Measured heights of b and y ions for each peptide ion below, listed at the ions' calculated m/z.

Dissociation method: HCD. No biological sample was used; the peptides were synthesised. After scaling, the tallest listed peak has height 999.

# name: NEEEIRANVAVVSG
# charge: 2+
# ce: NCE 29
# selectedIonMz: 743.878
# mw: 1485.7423
[163.071] 301 (y2)
[244.093] 195 (b2)
[262.140] 226 (y3)
[373.135] 66 (b3)
[478.725] 425 (b8^2+)
[502.178] 64 (b4)
[528.259] 762 (b9^2+)
[563.778] 806 (b10^2+)
[613.312] 201 (b11^2+)
[706.362] 53 (b13^2+)
[771.363] 70 (b6)
[842.400] 49 (b7)
[872.495] 63 (y9)
[956.443] 183 (b8)
[1055.512] 192 (b9)
[1126.549] 854 (b10)
[1225.617] 999 (b11)
[1324.686] 113 (b12)

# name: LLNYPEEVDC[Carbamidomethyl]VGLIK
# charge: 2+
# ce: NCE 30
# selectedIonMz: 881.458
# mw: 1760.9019
[147.113] 33 (y1)
[227.175] 250 (b2)
[260.197] 37 (y2)
[341.218] 602 (b3)
[373.281] 12 (y3)
[430.302] 102 (y4)
[504.282] 83 (b4)
[529.371] 31 (y5)
[581.295] 3 (y10^2+)
[601.334] 7 (b5)
[629.821] 358 (y11^2+)
[689.401] 101 (y6)
[711.353] 123 (y12^2+)
[804.428] 116 (y7)
[859.420] 8 (b7)
[903.497] 87 (y8)
[958.488] 7 (b8)
[1032.539] 94 (y9)
[1161.582] 85 (y10)
[1258.635] 999 (y11)
[1389.635] 7 (b12)
[1421.698] 89 (y12)
[1535.741] 65 (y13)

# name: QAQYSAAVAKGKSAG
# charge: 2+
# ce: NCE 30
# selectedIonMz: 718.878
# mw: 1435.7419
[200.103] 605 (b2)
[328.162] 999 (b3)
[419.225] 354 (y5)
[547.320] 401 (y6)
[618.357] 961 (y7)
[619.330] 668 (y13^2+)
[717.425] 943 (y8)
[788.462] 813 (y9)
[859.500] 539 (y10)
[946.532] 977 (y11)
[1109.595] 758 (y12)
[1237.654] 381 (y13)

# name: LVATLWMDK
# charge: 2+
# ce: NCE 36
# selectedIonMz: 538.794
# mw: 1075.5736
[147.113] 130 (y1)
[213.160] 561 (b2)
[262.140] 372 (y2)
[284.197] 54 (b3)
[290.133] 57 (y4^2+)
[385.245] 37 (b4)
[393.180] 570 (y3)
[579.260] 620 (y4)
[692.344] 241 (y5)
[793.391] 277 (y6)
[864.428] 999 (y7)
[963.497] 142 (y8)

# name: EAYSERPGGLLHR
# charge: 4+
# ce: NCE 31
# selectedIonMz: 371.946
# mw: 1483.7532
[156.593] 108 (y2^2+)
[175.119] 532 (y1)
[201.087] 23 (b2)
[213.135] 138 (y3^2+)
[250.485] 9 (y7^3+)
[269.677] 31 (y4^2+)
[298.187] 26 (y5^2+)
[302.519] 21 (y8^3+)
[312.178] 580 (y2)
[326.698] 9 (y6^2+)
[345.533] 57 (y9^3+)
[374.544] 362 (y10^3+)
[375.224] 134 (y7^2+)
[425.262] 463 (y3)
[453.275] 234 (y8^2+)
[517.796] 337 (y9^2+)
[538.346] 26 (y4)
[561.312] 999 (y10^2+)
[642.844] 52 (y11^2+)
[652.389] 89 (y6)
[749.442] 140 (y7)

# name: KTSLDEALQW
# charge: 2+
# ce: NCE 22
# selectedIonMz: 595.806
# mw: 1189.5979
[159.095] 74 (immonium W)
[205.097] 698 (y1)
[230.150] 10 (b2)
[317.182] 7 (b3)
[333.156] 247 (y2)
[337.671] 6 (b6^2+)
[373.190] 50 (b7^2+)
[429.732] 100 (b8^2+)
[430.266] 22 (b4)
[446.240] 37 (y3)
[493.761] 112 (b9^2+)
[517.277] 20 (y4)
[545.293] 42 (b5)
[646.320] 10 (y5)
[674.336] 68 (b6)
[745.373] 323 (b7)
[761.346] 9 (y6)
[858.457] 584 (b8)
[874.430] 6 (y7)
[961.463] 5 (y8)
[986.515] 999 (b9)